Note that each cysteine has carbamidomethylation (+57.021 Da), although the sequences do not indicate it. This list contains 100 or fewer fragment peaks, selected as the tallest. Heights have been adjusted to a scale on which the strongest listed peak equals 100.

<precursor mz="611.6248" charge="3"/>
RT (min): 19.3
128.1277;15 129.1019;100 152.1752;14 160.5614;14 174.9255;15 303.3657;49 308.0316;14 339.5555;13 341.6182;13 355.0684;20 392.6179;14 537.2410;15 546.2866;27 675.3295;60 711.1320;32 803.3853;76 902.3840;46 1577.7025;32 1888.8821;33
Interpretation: TEREEQEKQEEIER - 0.90
Precursor error: -1.2 ppm
Explained intensity: 35%
Bonds covered: 4 of 13
Taxon: Schistosoma mansoni
Neutral mass: 1831.853 Da
Assignments:
546.2866: y4
675.3295: y5
803.3853: y6
902.3840: b7

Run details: Organism of origin: Schistosoma mansoni. Experimental condition: material: esophageal fragment of adult worm; time: adult, 45 days after mouse infection. The sample was digested using trypsin. Acquisition instrument: Q Exactive HF.